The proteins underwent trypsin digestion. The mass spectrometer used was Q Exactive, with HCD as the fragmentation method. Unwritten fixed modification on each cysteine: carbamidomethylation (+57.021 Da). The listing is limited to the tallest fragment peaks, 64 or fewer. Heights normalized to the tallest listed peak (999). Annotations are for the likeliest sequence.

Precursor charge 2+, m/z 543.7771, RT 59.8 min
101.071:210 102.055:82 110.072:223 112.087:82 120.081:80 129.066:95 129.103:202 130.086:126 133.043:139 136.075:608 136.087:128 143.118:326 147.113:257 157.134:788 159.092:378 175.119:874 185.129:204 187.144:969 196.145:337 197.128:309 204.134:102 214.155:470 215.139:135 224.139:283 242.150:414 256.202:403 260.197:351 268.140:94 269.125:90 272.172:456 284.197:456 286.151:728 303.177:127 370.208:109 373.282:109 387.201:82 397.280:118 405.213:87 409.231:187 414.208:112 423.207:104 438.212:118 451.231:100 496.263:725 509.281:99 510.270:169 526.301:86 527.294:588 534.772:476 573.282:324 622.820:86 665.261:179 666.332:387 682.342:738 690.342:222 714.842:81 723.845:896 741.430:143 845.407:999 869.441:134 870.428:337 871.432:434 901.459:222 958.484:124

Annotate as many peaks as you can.
175.119 [y1] | 272.172 [y2] | 409.231 [y3] | 496.263 [y4] | 682.342 [y5] | 845.407 [y6] | 423.207 [y6(2+)] | 958.484 [y7] | 242.150 [b2] | 405.213 [b3] | 224.139 [b2-H2O] | 387.201 [b3-H2O] | 573.282 [b4-H2O] | 101.071 [a1] | 214.155 [a2] | 534.772 [p-H2O(2+)] | 110.072 [H immonium] | 112.087 [R-NH3 immonium] | 136.075 [Y immonium] | 159.092 [W immonium]

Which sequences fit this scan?
* QLYWSHPR | almost certain

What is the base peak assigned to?
What appears at m/z 845.407 is y6, namely the last 6 residues (YWSHPR), charge 1+.

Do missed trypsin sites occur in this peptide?
None present.

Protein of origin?
Small ribosomal subunit protein uS14 (RPS29, P62273, Homo sapiens), residues 5 to 12 (shared; other genes: 9).